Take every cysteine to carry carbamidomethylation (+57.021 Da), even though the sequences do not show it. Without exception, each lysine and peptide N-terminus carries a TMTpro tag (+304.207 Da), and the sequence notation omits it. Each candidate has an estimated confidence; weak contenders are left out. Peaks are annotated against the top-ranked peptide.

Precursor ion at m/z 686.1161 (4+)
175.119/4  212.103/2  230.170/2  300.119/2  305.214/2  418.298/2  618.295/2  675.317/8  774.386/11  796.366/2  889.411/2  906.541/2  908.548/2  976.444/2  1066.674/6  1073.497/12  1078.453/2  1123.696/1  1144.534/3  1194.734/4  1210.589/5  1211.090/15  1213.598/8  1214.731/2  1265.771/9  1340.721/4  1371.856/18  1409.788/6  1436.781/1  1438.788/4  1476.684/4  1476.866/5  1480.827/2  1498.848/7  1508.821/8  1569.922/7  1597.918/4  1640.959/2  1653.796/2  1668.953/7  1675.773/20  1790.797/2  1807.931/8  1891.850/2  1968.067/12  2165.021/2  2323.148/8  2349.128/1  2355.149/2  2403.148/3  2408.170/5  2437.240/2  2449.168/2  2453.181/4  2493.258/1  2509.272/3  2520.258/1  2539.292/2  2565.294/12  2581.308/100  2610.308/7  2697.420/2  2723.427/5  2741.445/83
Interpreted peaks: none
Potential peptides: no reliable match

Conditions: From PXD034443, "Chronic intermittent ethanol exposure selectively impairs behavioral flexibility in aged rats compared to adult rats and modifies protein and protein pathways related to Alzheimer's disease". Sample species: Rattus norvegicus. Recorded for this sample: material: hippocampus; time: aged (70 weeks old at start); tmt mix: ethanol gavage and water gavage rats; fraction: 6. Digestion protease: trypsin. These spectra were measured on Q Exactive HF.